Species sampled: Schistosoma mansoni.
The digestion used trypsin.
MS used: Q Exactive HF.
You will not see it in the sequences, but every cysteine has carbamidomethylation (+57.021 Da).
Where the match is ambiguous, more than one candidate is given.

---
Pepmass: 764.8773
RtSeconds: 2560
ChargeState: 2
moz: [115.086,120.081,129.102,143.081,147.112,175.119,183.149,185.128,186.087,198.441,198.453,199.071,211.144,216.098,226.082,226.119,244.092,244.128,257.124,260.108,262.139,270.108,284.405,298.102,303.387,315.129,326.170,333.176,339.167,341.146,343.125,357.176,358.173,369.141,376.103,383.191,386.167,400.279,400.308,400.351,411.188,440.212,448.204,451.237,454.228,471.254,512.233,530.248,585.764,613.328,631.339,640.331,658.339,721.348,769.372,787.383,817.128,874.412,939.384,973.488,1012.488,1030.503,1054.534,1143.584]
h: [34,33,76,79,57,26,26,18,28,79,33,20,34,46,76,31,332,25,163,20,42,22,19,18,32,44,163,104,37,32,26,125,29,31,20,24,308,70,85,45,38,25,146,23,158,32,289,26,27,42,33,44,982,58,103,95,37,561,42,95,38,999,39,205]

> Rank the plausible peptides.
AANEIGVSEPLDADK (99%)

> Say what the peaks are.
| m/z | ion |
|---|---|
| 147.112 | y(1) |
| 262.139 | y(2) |
| 333.176 | y(3) |
| 448.204 | y(4) |
| 658.339 | y(6) |
| 787.383 | y(7) |
| 874.412 | y(8) |
| 973.488 | y(9) |
| 1030.503 | y(10) |
| 1143.584 | y(11) |
| 143.081 | b(2) |
| 257.124 | b(3) |
| 386.167 | b(4) |
| 129.102 | y(1)-H2O |
| 244.128 | y(2)-H2O |
| 640.331 | y(6)-H2O |
| 769.372 | y(7)-H2O |
| 1012.488 | y(10)-H2O |
| 369.141 | b(4)-NH3 |
| 115.086 | a(2) |
| 358.173 | a(4) |
| 183.149 | internal PL-CO |
| 186.087 | internal AN |
| 211.144 | internal PL |
| 216.098 | internal NE-CO |
| 226.082 | internal NE-H2O |
| 244.092 | internal NE |
| 315.129 | internal ANE |
| 326.170 | internal PLD |
| 339.167 | internal NEI-H2O |
| 357.176 | internal NEI |
| 512.233 | internal PLDAD |

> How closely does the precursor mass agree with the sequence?
The calculated m/z comes out at 764.8781, for an error of -1.1 ppm.

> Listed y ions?
y1, y2, y3, y4, y6, y7, y8, y9, y10 and y11.

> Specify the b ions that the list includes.
b2, b3 and b4.

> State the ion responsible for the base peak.
That peak, m/z 1030.503, is y(10): the last 10 residues (GVSEPLDADK), charge 1+.